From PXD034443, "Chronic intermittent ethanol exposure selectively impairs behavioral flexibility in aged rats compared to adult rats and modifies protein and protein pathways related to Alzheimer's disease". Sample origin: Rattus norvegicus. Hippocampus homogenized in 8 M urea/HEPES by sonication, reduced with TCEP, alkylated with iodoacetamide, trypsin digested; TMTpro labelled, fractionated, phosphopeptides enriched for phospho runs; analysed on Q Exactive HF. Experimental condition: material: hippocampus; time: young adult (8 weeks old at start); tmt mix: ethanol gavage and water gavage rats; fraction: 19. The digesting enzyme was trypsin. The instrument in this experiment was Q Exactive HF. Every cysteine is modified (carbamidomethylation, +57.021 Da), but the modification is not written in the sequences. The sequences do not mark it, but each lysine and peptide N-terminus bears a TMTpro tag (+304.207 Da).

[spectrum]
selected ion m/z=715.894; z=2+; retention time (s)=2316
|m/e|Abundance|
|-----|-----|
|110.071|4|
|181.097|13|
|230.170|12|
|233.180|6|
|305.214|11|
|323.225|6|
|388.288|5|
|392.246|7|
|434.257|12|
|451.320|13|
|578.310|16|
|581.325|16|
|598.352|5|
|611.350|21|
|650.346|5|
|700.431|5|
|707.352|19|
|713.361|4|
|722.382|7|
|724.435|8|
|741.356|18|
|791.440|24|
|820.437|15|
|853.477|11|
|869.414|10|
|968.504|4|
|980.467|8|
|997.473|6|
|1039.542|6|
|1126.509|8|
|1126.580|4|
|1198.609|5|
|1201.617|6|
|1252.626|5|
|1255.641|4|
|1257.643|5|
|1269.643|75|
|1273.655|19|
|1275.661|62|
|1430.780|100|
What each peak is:
- y1, 451.320
- y2, 611.350
- y3, 724.435
- y4, 853.477
- y5, 968.504
- y6, 1039.542
- b1, 392.246
- b3, 578.310
- b4, 707.352
- b5, 820.437
- b6, 980.467
- p, 1430.780
- intact tag, 305.214
Proposed peptides:
- SADEICK	near certain, 99%
PTMs: only the fixed ones
Theoretical neutral mass: 1429.7732 Da
Bonds covered: 6 of 6
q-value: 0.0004